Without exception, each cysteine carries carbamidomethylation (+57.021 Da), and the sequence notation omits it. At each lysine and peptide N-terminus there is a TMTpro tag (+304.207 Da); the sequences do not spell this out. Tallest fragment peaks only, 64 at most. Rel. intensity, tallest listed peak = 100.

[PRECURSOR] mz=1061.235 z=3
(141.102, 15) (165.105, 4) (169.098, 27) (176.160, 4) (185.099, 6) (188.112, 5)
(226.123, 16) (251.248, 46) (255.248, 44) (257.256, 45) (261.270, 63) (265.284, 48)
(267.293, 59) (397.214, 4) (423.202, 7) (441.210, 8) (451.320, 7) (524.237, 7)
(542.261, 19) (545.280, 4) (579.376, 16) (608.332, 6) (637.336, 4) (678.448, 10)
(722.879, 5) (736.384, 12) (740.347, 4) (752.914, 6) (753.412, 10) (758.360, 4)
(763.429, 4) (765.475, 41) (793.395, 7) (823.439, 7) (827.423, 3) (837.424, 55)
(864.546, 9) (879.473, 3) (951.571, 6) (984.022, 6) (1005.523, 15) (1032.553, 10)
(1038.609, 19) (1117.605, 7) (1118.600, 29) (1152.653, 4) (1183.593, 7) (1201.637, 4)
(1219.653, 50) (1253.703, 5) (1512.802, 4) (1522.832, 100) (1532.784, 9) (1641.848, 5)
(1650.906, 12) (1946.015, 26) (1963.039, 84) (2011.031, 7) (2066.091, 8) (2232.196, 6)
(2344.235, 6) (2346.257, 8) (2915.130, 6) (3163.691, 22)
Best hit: DSTQTPAITPQSQPATTNSSVSVQK - very strong, 99%
Species: Cricetulus griseus; Order not fixed by the main ion series: D1-T3, P6-A7, P10-S12, P14-T16
Labelled peaks: internal PA-CO (141.102); internal PA (169.098); internal PQSQ (441.210); y1 (451.320); y2 (579.376); b3 (608.332); y3 (678.448); b4 (736.384); y12-H2O 2+ (752.914); y12-NH3 2+ (753.412); y4 (765.475); b5 (837.424); y5 (864.546); y6 (951.571); b7 (1005.523); y17 2+ (1032.553); y7 (1038.609); b8 (1118.600); y8 (1152.653); b9-H2O (1201.637); b9 (1219.653); y9 (1253.703); y12 (1522.832); b13-H2O (1641.848); y13 (1650.906); y16-NH3 (1946.015); y16 (1963.039)

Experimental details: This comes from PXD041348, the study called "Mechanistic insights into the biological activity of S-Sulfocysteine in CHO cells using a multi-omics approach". Species of origin: Cricetulus griseus. Sample details: run type: fraction series; strain: CHO-K1 GS; material: cells; extract: tryptic peptides, high pH reversed-phase fraction; fraction: fraction 3. Enzyme used for proteolysis: trypsin. MS instrument: timsTOF Pro.